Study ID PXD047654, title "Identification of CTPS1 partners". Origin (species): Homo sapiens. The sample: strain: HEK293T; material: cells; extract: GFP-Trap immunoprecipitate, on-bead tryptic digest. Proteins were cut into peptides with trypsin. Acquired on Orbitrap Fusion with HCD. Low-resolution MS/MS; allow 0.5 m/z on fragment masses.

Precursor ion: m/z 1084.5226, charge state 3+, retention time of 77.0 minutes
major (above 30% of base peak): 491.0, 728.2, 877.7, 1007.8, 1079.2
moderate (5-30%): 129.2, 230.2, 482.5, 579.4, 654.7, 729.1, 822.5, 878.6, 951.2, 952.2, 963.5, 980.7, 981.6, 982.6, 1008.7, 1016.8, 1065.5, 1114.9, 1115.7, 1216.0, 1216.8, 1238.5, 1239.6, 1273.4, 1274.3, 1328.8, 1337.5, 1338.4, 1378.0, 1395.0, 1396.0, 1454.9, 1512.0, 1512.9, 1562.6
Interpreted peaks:
y(13)(2+): 728.2
y(9)(2+): 491.0
y(18)(2+) or b(27)(3+): 1007.8
y(16)(2+): 877.7
y(12)(2+): 654.7
y(22)(2+): 1216.0
y(20)(2+): 1114.9
y(17)(2+): 951.2
y(19)(2+): 1065.5
y(23)(2+): 1273.4
y(24)(2+): 1337.5
y(9): 980.7
y(25)(2+): 1395.0
y(27)(2+): 1512.0
b(5): 579.4
b(11): 1238.5
y(9) iso1: 981.6
y(28)(2+): 1562.6
y(9)-NH3: 963.5
b(7): 822.5
b(11) iso1: 1239.6
b(2): 230.2
y(13): 1454.9
Top hit: KTSFDQDSDVDIFPSDFPTEPPSLPRTGR - high, 99%
Calculated monoisotopic mass: 3250.5419 Da
Mass error: +1.3 ppm
Intensity explained: 68%
Backbone bonds with an ion: 14 of 28
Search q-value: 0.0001
Protein's organism: Homo sapiens